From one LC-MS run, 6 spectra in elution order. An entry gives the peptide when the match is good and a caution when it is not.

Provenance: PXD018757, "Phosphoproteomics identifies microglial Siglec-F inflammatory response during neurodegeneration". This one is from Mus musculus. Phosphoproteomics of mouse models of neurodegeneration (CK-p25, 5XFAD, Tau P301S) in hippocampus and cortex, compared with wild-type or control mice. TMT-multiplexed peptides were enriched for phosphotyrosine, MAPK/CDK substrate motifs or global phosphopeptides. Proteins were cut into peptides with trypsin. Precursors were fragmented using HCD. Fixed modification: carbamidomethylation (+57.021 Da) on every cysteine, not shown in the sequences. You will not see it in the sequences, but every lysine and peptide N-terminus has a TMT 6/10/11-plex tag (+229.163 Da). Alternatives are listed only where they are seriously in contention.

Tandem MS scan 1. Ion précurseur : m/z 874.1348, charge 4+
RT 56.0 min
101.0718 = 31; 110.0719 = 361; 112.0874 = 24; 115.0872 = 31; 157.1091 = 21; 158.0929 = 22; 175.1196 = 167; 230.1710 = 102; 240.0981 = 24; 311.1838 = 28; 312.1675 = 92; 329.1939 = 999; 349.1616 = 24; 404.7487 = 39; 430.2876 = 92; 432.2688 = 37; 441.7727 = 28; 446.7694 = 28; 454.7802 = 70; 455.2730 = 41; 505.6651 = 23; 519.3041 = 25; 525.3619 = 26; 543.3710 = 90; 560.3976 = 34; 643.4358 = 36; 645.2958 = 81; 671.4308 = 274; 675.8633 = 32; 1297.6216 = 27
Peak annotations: 101.0718 immonium Q; 110.0719 immonium H; 112.0874 immonium R-NH3; 157.1091 y1-H2O; 158.0929 y1-NH3; 175.1196 y1; 230.1710 whole tag; 311.1838 y3-H2O; 312.1675 y3-NH3; 329.1939 y3; 404.7487 b5²⁺; 430.2876 b2; 455.2730 b6²⁺; 519.3041 b7²⁺; 525.3619 b3-H2O; 543.3710 b3; 643.4358 a4; 645.2958 y7; 671.4308 b4
Potential peptides:
  LSLQHTQQNADGQEDGESERNS(ph)DGSGDPGR [45%]
  LSLQHTQQNADGQEDGES(ph)ERNSDGSGDPGR [40%]
Positional isomers that this scan does not fully resolve.

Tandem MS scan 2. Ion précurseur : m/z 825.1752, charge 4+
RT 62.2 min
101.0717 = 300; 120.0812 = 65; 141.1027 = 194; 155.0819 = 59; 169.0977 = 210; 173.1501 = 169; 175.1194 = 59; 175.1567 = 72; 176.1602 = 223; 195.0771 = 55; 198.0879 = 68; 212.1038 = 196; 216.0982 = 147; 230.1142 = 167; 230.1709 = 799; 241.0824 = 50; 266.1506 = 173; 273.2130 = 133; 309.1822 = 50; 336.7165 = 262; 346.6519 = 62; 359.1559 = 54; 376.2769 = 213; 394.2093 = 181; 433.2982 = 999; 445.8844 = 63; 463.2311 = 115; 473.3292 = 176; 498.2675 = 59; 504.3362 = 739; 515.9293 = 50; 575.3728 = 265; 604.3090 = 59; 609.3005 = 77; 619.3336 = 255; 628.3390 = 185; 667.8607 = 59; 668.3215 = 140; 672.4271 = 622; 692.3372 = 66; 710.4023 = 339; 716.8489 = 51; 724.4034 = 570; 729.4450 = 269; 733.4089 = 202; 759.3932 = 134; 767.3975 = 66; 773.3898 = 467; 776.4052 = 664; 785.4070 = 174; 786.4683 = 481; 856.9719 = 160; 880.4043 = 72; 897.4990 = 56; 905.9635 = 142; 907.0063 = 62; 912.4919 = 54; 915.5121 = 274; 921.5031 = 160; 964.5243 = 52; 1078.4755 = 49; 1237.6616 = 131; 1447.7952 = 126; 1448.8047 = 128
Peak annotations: 101.0717 immonium Q; 141.1027 int(PA-CO); 155.0819 int(GP); 169.0977 int(PA); 198.0879 int(QS-H2O); 212.1038 int(GGP); 216.0982 int(QS); 230.1142 int(QT); 230.1709 whole tag; 266.1506 int(PPA); 336.7165 y5²⁺; 359.1559 int(TQE); 376.2769 y1; 394.2093 int(PPAQ); 433.2982 y2; 445.8844 b7³⁺; 504.3362 y3; 515.9293 b9³⁺; 575.3728 y4; 604.3090 b12³⁺; 609.3005 int(PPAQSQ); 619.3336 b7-H3PO4²⁺; 667.8607 b8-H3PO4²⁺; 668.3215 b7²⁺; 672.4271 y5; 716.8489 b8²⁺; 724.4034 b9-H3PO4²⁺; 729.4450 y6; 773.3898 b9²⁺; 786.4683 y7; 856.9719 b12-H3PO4²⁺; 880.4043 b6-H3PO4; 897.4990 y8-H2O; 905.9635 b12²⁺; 915.5121 y8; 964.5243 b14-H3PO4²⁺; 1237.6616 b7-H3PO4; 1447.7952 b9-H3PO4; 1448.8047 b9-H3PO4 iso1
Potential peptides:
  S(ph)EGHEEKPLPPAQSQTQEGGPAAGK [99%]

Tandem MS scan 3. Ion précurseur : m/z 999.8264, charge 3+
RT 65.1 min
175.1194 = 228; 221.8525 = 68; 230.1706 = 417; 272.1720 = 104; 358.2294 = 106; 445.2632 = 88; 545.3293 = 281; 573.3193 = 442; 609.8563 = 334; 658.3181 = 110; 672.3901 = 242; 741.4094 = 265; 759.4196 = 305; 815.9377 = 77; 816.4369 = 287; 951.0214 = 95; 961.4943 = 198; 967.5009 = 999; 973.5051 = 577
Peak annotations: 175.1194 y1; 230.1706 whole tag; 358.2294 b2; 445.2632 b3; 545.3293 y8²⁺; 573.3193 b4; 609.8563 y9²⁺; 672.3901 b5; 741.4094 b6-H2O; 759.4196 b6; 815.9377 y13²⁺
Potential peptides:
  GASQVSPSEQS(ph)PEADEKLSGQATR [65%]
  GASQVSPS(ph)EQSPEADEKLSGQATR [20%]
  another sequence or form [15%]
Positional isomers that this scan does not fully resolve.

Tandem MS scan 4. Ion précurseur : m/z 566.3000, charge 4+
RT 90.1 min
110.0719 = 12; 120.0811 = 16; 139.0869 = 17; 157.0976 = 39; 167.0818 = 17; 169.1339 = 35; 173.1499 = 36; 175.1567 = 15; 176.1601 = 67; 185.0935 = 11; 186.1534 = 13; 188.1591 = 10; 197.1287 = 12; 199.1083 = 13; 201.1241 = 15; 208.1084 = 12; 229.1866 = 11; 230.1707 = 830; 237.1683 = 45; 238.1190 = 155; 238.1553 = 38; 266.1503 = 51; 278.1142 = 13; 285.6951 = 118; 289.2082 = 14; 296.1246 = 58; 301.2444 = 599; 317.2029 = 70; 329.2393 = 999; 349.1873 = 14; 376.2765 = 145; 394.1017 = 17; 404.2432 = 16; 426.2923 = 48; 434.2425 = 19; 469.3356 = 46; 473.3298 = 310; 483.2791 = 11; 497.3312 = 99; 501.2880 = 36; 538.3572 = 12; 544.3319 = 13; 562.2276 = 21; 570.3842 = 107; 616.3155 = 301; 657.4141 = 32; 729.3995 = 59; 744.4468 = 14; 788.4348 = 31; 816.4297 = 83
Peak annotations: 230.1707 whole tag; 237.1683 y2²⁺; 285.6951 y3²⁺; 289.2082 a1; 317.2029 b1; 376.2765 y1; 394.1017 int(PES(ph)); 473.3298 y2; 483.2791 b3-H2O; 501.2880 b3; 570.3842 y3; 616.3155 b4; 657.4141 y4; 729.3995 b5; 744.4468 y5; 788.4348 a6; 816.4297 b6
Potential peptides:
  SPSDLSPES(ph)PVLSSPPK [90%]
  SPSDLS(ph)PESPVLSSPPK [5%]
Positional isomers that this scan does not fully resolve.

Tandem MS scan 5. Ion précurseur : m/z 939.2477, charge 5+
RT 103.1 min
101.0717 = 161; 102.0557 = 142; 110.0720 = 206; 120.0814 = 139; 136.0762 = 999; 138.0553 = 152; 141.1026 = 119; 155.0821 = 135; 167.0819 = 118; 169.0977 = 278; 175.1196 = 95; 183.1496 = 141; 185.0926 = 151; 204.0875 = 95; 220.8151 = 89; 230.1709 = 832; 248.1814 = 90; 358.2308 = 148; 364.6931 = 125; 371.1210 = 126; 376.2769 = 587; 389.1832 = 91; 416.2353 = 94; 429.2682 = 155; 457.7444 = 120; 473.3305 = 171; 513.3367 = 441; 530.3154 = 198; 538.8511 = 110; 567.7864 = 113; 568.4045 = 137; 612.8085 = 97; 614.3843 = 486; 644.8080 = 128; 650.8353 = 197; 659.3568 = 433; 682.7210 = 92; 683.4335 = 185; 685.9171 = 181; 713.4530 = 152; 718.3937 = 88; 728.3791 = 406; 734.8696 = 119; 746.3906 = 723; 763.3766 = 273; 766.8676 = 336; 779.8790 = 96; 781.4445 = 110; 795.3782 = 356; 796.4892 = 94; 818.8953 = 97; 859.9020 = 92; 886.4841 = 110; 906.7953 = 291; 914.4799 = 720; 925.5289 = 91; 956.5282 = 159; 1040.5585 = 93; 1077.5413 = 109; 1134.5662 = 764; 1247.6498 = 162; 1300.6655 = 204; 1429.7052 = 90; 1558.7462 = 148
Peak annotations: 101.0717 immonium Q; 102.0557 immonium E; 110.0720 immonium H; 120.0814 immonium F; 136.0762 immonium Y; 141.1026 int(PA-CO); 155.0821 int(GP); 167.0819 int(SP-H2O); 169.0977 int(PA); 185.0926 int(SP); 230.1709 whole tag; 358.2308 b1; 376.2769 y1; 389.1832 int(PAYG); 429.2682 b2; 513.3367 y2; 530.3154 b3; 568.4045 int(PLK); 614.3843 y3; 644.8080 y9-H3PO4²⁺; 659.3568 b4; 683.4335 int(PLKD); 713.4530 y4; 718.3937 a5; 728.3791 b5-H2O; 746.3906 b5; 766.8676 y11-H3PO4²⁺; 795.3782 y12-H3PO4²⁺; 796.4892 y5-CH4SO; 859.9020 y13-H3PO4²⁺; 886.4841 a7; 914.4799 b7; 925.5289 y6-CH4SO; 956.5282 b14-H2O²⁺; 1040.5585 y7-CH4SO; 1077.5413 b8; 1134.5662 b9; 1247.6498 b10; 1429.7052 b23-H2O²⁺
Potential peptides:
  QATESPAYGIPLKDGSEQTDEEAEGPFS(ph)DDEM(ox)VTHK [90%]

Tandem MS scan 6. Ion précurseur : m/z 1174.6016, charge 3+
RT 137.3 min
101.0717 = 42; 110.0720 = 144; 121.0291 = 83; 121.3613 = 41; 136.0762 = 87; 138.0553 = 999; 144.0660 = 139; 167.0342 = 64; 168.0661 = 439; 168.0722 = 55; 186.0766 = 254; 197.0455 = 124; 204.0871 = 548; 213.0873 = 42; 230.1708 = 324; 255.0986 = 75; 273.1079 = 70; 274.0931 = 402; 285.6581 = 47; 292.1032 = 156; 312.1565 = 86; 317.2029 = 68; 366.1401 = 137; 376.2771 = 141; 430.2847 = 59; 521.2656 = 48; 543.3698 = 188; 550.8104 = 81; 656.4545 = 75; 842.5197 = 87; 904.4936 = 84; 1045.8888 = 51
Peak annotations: 101.0717 immonium Q; 110.0720 immonium H; 136.0762 immonium Y; 230.1708 whole tag; 317.2029 b1; 376.2771 y1; 430.2847 b2; 543.3698 b3; 656.4545 b4; 842.5197 b6; 904.4936 y6
Potential peptides:
  SLLLADSNGYTNLPDVVQPSHS(ph)PTENSK [65%]
  SLLLADSNGYTNLPDVVQPS(ph)HSPTENSK [5%]
  SLLLADSNGY(ph)TNLPDVVQPSHSPTENSK [5%]
  another sequence or form [25%]
Positional isomers that this scan does not fully resolve.